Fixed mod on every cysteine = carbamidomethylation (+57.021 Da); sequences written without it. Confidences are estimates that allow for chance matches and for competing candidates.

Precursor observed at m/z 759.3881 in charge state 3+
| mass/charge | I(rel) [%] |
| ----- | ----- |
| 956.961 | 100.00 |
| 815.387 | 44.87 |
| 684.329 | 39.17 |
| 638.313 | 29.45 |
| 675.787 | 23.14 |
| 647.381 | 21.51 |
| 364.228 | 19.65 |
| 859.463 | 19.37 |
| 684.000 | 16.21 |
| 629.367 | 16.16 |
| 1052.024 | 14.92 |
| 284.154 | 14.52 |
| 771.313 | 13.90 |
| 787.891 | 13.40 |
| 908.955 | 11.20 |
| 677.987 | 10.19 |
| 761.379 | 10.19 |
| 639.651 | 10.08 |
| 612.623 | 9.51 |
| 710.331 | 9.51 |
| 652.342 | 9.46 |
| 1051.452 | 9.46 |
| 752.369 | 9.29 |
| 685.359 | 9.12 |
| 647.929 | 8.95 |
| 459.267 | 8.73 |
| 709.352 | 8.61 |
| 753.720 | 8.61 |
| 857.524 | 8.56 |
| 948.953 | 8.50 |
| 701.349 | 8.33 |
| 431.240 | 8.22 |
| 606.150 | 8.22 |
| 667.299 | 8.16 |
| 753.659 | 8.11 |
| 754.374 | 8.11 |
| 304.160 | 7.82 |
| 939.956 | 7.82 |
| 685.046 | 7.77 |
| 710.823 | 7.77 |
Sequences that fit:
1. LLHPSVPISNDEDVDNKVER: high
Molecular formula: C97H158N28O35 | Calculated monoisotopic mass: 2275.1444 Da | Matched intensity: 57% | Backbone bonds with an ion: 6 of 19 | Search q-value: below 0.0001 | Residues whose order the peaks leave open: P4-V6, P7-I8, S9-D13, V14-V18, E19-R20
Assigned peaks:
- 304.160: y2
- 364.228: b3
- 629.367: b6-H2O
- 638.313: y17^3
- 647.381: b6
- 684.000: y18^3
- 684.329: y18^3+i
- 709.352: b13^2
- 710.331: y12^2
- 753.720: precursor-NH3^3
- 815.387: y14^2
- 857.524: b8
- 859.463: y7
- 956.961: y17^2

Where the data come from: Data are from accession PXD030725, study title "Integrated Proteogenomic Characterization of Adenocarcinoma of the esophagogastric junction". Taxonomy: Homo sapiens. Sample conditions: material: esophagogastric junction tissue. Enzymatic digestion was performed using trypsin. Measurements were performed with autoflex as the instrument.